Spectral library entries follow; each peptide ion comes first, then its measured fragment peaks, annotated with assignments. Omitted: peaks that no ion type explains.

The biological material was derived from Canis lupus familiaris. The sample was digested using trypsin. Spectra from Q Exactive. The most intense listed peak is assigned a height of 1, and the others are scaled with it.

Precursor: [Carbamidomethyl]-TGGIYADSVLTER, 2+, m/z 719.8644
131.082,0.304 "a1"
136.076,0.235 "immonium Y"
175.119,0.268 "y1"
188.104,0.089 "a2"
198.088,0.133 "b2-H2O"
216.098,1.000 "b2"
273.120,0.919 "b3"
358.209,0.348 "a4"
386.203,0.306 "b4"
405.209,0.088 "y3"
518.293,0.075 "y4"
704.395,0.434 "y6"
819.424,0.304 "y7"
890.457,0.460 "y8"
1053.521,0.841 "y9"
1223.628,0.318 "y11"
1280.657,0.212 "y12"
Estimated confidence: 0.85

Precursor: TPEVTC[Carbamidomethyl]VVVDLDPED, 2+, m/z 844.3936
102.055,0.072 "immonium E"
199.108,0.444 "b2"
245.077,0.284 "y2-H2O"
326.172,0.142 "PEV internal"
328.151,0.160 "b3"
342.130,0.199 "y3-H2O"
360.140,1.000 "y3"
409.213,0.044 "b4-H2O"
427.218,0.190 "b4"
475.165,0.080 "y4"
510.261,0.052 "b5-H2O"
528.271,0.041 "b5"
688.298,0.079 "b6"
787.361,0.180 "b7"
886.428,0.161 "b8"
Estimated confidence: 0.99